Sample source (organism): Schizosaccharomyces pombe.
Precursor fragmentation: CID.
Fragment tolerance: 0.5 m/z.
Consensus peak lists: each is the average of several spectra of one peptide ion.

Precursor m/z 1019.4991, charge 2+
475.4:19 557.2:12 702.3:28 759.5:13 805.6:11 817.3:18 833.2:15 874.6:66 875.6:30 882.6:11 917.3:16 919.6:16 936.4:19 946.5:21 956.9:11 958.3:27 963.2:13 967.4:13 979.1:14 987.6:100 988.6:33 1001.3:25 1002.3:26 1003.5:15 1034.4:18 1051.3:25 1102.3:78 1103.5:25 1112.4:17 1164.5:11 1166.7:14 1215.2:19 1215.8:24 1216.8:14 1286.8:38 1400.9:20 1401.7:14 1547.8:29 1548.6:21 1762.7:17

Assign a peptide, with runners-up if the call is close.
M[Oxidation]QSQFNALDLGDLNSQLK (confidence 99%)

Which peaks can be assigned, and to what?
475.4 is y4; 702.3 is y6; 817.3 is y7; 874.6 is y8; 875.6 is y8 13C; 936.4 is b8; 987.6 is y9; 988.6 is y9 13C; 1034.4 is b9-NH3; 1051.3 is b9; 1102.3 is y10; 1103.5 is y10 13C; 1164.5 is b10; 1215.8 is y11; 1216.8 is y11 13C; 1286.8 is y12; 1400.9 is y13; 1547.8 is y14; 1762.7 is y16

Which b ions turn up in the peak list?
b8, b9 and b10.